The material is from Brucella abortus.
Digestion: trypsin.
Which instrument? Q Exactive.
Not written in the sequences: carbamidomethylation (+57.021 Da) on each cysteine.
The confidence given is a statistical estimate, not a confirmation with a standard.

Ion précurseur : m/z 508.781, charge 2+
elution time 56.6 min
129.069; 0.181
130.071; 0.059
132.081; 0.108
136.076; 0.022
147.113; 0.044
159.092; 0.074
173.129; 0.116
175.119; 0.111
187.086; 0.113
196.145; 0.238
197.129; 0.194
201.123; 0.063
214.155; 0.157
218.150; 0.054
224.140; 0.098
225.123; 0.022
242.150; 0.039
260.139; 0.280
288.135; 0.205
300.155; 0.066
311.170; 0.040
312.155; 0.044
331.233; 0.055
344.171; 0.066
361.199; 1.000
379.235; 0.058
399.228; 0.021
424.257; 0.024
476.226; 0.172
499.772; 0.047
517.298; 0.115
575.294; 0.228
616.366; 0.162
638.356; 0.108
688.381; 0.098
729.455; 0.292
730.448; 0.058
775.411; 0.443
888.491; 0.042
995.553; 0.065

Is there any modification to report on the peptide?
Modifications to report: none.

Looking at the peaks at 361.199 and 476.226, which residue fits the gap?
The spacing comes out at 115.027. That corresponds to aspartate (D), residue mass 115.027.

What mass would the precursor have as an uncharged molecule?
1015.547 Da, obtained as 2 × (m/z − 1.00728).

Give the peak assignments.
mz,ion
175.119,y1 +R
361.199,y2 +W
476.226,y3 +D
575.294,y4 +V
688.381,y5 +L
775.411,y6 +S
888.491,y7 +L
242.150,b2 +QL
344.171,y2-NH3
224.140,b2-H2O
225.123,b2-NH3
311.170,b3-H2O
312.155,b3-NH3
424.257,b4-H2O
638.356,b6-H2O
214.155,a2
499.772,parent-H2O++
173.129,internal-LS-CO
201.123,internal-LS
159.092,imm W

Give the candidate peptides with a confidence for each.
QLSLVDWR 99%
Looks chimeric with: TWLVGELAK [z=2] - y1 147.113, y2 218.150, b2 288.135, y3 331.233, y5 517.298, y6 616.366, y7 729.455